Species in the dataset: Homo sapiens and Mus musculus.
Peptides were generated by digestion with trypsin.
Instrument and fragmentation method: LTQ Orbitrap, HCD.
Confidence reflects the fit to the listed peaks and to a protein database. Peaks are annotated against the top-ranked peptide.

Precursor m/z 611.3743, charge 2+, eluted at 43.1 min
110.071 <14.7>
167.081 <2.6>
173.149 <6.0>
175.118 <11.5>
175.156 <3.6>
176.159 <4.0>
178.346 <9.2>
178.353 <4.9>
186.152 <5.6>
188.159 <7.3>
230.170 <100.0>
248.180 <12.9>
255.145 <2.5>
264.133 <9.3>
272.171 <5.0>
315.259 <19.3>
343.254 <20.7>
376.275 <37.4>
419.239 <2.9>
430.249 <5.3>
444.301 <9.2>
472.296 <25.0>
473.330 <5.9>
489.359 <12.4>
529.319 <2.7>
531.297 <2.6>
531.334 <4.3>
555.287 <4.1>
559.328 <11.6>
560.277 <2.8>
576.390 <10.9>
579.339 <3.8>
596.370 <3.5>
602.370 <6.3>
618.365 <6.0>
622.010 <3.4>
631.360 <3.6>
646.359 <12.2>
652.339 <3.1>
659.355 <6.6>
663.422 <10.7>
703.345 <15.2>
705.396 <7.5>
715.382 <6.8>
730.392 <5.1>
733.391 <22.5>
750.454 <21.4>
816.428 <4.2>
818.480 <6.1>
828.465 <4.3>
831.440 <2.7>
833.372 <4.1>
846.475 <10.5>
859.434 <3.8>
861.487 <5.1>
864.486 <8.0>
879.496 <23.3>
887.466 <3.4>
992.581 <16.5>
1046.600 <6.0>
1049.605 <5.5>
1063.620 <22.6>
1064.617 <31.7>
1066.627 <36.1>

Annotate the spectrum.
y1	376.28
y2	489.36
y3	576.39
y4	663.42
y5	750.45
y6	879.50
b1	343.25
b2	472.30
b3	559.33
b4	646.36
b5	733.39
b6	846.48
y6-H2O	861.49
b5-H2O	715.38
b6-H2O	828.47
a1	315.26
a2	444.30
a3	531.33
a4	618.37
a5	705.40
a6	818.48
precursor-H2O(2+)	602.37
intact tag	230.17

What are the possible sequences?
[TMT6plex]-LESSSLK[TMT6plex] (0.90); or [TMT6plex]-IESSSLK[TMT6plex] (0.05)

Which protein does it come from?
Telomere-associated protein RIF1 (RIF1, Q5UIP0, Homo sapiens), residues 1028 to 1034 (shared; other genes: 1).

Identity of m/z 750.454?
The peak at m/z 750.454 is the ion y5, which here means the last 5 residues (SSSLK), charge 1+.

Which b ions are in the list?
b1, b2, b3, b4, b5 and b6.